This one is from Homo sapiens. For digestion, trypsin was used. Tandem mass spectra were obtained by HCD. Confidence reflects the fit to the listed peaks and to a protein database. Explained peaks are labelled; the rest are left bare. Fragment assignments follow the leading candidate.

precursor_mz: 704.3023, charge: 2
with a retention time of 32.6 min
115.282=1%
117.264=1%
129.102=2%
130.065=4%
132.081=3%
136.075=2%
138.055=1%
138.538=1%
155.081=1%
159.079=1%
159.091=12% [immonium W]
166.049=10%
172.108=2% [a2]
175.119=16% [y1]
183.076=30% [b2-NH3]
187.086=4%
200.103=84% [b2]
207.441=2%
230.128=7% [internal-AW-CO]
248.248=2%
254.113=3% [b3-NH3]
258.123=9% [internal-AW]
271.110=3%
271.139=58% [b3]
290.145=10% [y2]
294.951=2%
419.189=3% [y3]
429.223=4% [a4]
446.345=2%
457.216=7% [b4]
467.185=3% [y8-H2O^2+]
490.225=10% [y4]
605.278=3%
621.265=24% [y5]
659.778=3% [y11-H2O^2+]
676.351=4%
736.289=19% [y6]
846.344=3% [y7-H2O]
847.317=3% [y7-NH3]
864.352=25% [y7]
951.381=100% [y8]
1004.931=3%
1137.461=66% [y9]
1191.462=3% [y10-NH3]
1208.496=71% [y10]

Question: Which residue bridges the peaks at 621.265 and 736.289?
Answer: The observed gap, 115.024, agrees with the residue mass of aspartate (D), 115.027.

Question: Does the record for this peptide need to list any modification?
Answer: No modification to report.

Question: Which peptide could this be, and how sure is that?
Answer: AQAWSQDMAEDR
How sure: 0.99
Competing matches: none in contention